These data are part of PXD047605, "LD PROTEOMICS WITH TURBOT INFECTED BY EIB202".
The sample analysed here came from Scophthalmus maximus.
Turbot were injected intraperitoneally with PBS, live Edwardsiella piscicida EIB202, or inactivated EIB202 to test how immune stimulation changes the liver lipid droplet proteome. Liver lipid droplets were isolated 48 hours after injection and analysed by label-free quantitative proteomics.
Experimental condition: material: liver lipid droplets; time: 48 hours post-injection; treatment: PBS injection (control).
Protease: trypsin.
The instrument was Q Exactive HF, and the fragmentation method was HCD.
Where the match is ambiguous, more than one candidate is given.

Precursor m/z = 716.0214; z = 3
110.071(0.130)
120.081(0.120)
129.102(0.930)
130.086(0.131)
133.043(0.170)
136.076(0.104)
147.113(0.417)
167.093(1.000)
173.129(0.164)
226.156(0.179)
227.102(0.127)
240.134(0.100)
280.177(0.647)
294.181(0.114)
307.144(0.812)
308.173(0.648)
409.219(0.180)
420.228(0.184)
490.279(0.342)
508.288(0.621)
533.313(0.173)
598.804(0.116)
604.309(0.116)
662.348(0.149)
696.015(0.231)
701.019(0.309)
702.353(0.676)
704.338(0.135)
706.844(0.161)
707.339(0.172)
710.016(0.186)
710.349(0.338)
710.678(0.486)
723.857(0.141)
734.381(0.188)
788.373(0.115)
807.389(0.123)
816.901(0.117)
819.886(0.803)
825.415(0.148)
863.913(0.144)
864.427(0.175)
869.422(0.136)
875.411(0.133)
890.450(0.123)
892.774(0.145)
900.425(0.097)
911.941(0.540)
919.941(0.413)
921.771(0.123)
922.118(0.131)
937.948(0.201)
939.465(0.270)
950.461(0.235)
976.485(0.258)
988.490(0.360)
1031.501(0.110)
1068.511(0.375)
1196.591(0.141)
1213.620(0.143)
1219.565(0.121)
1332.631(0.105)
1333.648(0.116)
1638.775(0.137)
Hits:
1) H(cam)LTVPESEKENYELLC(cam)K | 75%
2) (cam)-HLTVPESEKENYELLC(cam)K | 15%
Measured neutral mass: 2145.042 Da
Assignments for the leading candidate: y1 147.113; y2 307.144; y3 420.228; y4 533.313; y5 662.348; y6 825.415; y7 939.465; y8 1068.511; y9 1196.591; y9++ 598.804; y11++ 706.844; y13 1638.775; y13++ 819.886; y14++ 869.422; y15++ 919.941; y16++ 976.485; b2 308.173; b3 409.219; b4 508.288; b6 734.381; b8 950.461; b10++ 604.309; b13++ 807.389; b14++ 863.913; y1-H2O 129.102; y1-NH3 130.086; b4-H2O 490.279; b15-NH3++ 911.941; a1 167.093; a2 280.177; parent-H2O+++ 710.016; parent-NH3+++ 710.349; int(PE) 227.102; Imm-H 110.071; Imm-C(cam) 133.043; Imm-Y 136.076; parent-NH3+++ 13C 710.678